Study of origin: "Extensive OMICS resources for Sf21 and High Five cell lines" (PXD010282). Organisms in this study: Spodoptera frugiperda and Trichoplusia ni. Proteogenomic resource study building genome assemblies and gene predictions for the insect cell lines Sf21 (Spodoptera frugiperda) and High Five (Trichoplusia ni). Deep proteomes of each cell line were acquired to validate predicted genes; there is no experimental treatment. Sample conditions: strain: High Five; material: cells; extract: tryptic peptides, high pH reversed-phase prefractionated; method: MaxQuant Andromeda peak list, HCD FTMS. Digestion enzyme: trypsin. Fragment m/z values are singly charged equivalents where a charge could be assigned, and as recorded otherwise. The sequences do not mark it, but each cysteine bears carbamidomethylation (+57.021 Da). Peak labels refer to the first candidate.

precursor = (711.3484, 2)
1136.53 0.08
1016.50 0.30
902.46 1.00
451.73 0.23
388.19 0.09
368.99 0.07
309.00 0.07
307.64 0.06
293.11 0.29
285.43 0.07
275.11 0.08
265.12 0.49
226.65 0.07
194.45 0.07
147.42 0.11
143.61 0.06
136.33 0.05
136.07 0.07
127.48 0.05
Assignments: y8 902.46; a2 265.12; y9 1016.50; b2 293.11; y8++ 451.73; b3-H2O 388.19; b2-H2O 275.11; immonium Y 136.07
Proposed sequence: EYINPENQSTVK (prob. 90%)
Modified residues: none; Formula: C61H96N16O23; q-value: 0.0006; Measured neutral mass: 1420.682 Da; Order taken from the database: E1-Y2, P5-K12